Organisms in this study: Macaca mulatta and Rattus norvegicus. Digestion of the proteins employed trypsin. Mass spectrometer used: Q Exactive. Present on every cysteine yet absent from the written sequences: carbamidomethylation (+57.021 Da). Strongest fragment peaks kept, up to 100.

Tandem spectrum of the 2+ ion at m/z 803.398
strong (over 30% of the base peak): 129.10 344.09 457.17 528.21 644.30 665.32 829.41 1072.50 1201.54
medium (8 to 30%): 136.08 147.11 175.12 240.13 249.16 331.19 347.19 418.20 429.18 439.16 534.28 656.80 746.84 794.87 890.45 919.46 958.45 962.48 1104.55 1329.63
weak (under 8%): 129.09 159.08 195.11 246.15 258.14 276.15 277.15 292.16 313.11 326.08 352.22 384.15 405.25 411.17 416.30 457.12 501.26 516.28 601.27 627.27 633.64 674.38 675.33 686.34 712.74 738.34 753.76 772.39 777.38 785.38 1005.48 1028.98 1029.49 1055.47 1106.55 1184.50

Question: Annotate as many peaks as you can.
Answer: y(1) +R = 175.12, y(3) +NE = 418.20, y(5) +PE = 644.30, y(6) +K = 772.39, y(7) +G = 829.41, y(8) +E = 958.45, y(9) +N = 1072.50, y(10) +E = 1201.54, y(10)^2 = 601.27, y(11) +K = 1329.63, y(11)^2 = 665.32, y(12)^2 +Y = 746.84, b(2) +LY = 277.15, b(3) +K = 405.25, b(4) +E = 534.28, b(6) +NE = 777.38, b(8) +GK = 962.48, y(5)-NH3 = 627.27, y(9)-NH3 = 1055.47, y(10)-NH3 = 1184.50, y(11)-NH3^2 = 656.80, y(12)-NH3^2 = 738.34, b(4)-H2O = 516.28, a(2) = 249.16, precursor-NH3^2 = 794.87, internal-KE-H2O = 240.13, internal-KE = 258.14, internal-YK = 292.16, immonium Y = 136.08

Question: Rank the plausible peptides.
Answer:
1. LYKENEGKPENER | very strong